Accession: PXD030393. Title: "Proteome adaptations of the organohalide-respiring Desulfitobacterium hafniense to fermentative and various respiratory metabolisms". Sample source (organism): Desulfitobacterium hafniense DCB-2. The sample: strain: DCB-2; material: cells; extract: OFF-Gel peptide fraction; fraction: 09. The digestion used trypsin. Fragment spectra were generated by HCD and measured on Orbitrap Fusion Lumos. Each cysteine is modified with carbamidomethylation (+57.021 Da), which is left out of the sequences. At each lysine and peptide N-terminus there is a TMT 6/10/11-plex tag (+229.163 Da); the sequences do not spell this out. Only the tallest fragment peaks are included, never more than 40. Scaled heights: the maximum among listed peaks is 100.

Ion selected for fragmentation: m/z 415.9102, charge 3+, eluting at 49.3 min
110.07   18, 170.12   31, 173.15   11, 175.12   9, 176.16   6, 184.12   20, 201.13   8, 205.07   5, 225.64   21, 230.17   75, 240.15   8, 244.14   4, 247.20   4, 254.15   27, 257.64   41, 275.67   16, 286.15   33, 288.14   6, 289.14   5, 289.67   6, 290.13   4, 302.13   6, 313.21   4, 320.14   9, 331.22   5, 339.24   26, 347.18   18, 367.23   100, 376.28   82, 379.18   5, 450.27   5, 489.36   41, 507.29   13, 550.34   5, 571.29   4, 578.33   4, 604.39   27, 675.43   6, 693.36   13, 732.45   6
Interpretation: HM(ox)GADLK
Confidence: very strong
Calculated mass: 1244.6953 Da; Explained intensity: 71%; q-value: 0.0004; Species: Desulfitobacterium hafniense; Neutral mass: 1244.709 Da
Annotation: 110.07 = imm. H | 184.12 = b1²⁺ | 205.07 = int(M(ox)G) | 230.17 = tag ion | 257.64 = b2²⁺ | 286.15 = b3²⁺ | 339.24 = a1 | 367.23 = b1 | 376.28 = y1 | 379.18 = b5²⁺ | 450.27 = b2-CH4SO | 489.36 = y2 | 507.29 = b3-CH4SO | 571.29 = b3 | 578.33 = b4-CH4SO | 604.39 = y3 | 675.43 = y4 | 693.36 = b5-CH4SO | 732.45 = y5